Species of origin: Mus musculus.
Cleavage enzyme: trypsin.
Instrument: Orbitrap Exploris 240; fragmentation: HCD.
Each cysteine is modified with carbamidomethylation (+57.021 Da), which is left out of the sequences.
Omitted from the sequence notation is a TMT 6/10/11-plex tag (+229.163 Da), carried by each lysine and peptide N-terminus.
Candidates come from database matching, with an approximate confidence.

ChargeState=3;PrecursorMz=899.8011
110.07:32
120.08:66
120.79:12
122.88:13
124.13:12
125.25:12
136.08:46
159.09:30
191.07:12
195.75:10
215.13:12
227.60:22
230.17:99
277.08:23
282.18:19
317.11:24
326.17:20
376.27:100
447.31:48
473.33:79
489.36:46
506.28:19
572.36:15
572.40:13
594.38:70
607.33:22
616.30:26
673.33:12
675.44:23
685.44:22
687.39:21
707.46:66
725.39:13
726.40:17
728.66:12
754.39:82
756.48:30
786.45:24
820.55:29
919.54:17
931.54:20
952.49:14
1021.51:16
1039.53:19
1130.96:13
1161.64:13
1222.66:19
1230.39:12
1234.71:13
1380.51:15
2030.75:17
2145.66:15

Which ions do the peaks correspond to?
{"376.27": "y(1) +K", "447.31": "y(2) +A", "594.38": "y(3) +F", "707.46": "y(4) +I", "820.55": "y(5) +I", "506.28": "b(2) +FE", "607.33": "b(3) +T", "754.39": "b(4) +F", "952.49": "b(6) +PT", "1039.53": "b(7) +S", "1021.51": "b(7)-H2O", "726.40": "a(4)", "317.11": "int. SND", "120.08": "Imm-F", "230.17": "tag ion"}

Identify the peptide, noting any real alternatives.
FETFPTSFSNDVM(ox)EIIFAK
Reliability: near certain, 99%

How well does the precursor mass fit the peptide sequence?
0.0 ppm, based on a calculated m/z of 899.8011.

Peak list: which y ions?
y1, y2, y3, y4 and y5.

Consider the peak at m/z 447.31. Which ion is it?
mz=447.31; ion=y(2); description=the last 2 residues (AK), charge 1+